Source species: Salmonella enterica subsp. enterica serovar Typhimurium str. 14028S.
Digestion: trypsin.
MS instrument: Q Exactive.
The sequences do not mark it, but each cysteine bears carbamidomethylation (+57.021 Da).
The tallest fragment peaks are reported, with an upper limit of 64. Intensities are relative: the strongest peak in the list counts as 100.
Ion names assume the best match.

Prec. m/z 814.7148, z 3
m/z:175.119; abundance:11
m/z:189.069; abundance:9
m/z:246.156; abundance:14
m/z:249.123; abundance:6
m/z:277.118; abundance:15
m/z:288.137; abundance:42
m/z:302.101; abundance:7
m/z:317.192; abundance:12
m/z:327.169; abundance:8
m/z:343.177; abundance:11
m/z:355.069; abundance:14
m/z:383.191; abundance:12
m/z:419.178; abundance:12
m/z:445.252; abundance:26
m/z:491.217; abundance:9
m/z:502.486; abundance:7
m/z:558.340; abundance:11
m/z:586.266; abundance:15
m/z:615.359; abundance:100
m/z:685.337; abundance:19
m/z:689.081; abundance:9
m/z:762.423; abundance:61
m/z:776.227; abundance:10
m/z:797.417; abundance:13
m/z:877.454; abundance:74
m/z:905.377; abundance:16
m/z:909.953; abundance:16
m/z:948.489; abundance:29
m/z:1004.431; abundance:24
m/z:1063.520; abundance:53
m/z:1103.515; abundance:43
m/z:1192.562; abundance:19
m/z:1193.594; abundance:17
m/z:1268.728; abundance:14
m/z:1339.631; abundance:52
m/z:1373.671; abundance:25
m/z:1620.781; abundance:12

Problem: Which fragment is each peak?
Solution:
* 175.12 = y1+
* 246.16 = y2+
* 317.19 = y3+
* 445.25 = y4+
* 558.34 = y5+
* 615.36 = y6+
* 762.42 = y7+
* 877.45 = y8+
* 948.49 = y9+
* 1063.52 = y10+
* 1192.56 = y11+
* 1339.63 = y12+
* 189.07 = b2+
* 288.14 = b3+
* 419.18 = b4+
* 905.38 = b8+
* 1004.43 = b9+
* 1103.52 = b10+
* 249.12 = internal-FE-CO
* 277.12 = internal-FE
* 302.10 = internal-DAD
* 327.17 = internal-PTQ
* 491.22 = internal-VFED
* 586.27 = internal-PTQCV
* 685.34 = internal-PTQCVV

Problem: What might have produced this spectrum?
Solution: MGVMPTQCVVFEDADFGLQAAR
Confidence in the match: 0.99

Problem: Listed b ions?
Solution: b2, b3, b4, b8, b9 and b10.

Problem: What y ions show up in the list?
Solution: y1, y2, y3, y4, y5, y6, y7, y8, y9, y10, y11 and y12.